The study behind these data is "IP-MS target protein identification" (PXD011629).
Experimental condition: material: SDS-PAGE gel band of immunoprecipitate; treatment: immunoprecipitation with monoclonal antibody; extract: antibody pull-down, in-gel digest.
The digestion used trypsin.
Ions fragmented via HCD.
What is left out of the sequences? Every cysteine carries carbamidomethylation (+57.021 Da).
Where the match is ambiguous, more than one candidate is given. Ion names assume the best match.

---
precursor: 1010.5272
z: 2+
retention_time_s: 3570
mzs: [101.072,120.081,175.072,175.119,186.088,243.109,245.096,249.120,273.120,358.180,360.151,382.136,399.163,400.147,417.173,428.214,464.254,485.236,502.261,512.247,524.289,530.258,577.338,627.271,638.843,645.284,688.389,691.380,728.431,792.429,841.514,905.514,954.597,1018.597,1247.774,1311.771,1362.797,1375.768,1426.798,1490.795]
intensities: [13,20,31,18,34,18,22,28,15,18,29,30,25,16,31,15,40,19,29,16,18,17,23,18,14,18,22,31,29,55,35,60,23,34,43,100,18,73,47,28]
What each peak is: Q immonium 101.072 | b2 175.072 | int GQ 186.088 | int GQG 243.109 | int PM[Oxidation] 245.096 | int SGQ 273.120 | int PM[Oxidation]L 358.180 | b4 360.151 | b5-18 399.163 | b5-17 400.147 | b5 417.173 | y4 464.254 | a6 502.261 | b6-18 512.247 | b6 530.258 | y5 577.338 | b7-18 627.271 | b7 645.284 | y12^2+ 688.389 | y6 691.380 | y7-64 728.431 | y7 792.429 | y8-64 841.514 | y8 905.514 | y9-64 954.597 | y9 1018.597 | y12-64 1311.771 | y12 1375.768 | y13-64 1426.798 | y13 1490.795
Shortlist:
1. SSGQGIDPM[Oxidation]LLLTNLGM[Oxidation]IK | 0.99
Backbone bonds with an ion: 11 of 18 | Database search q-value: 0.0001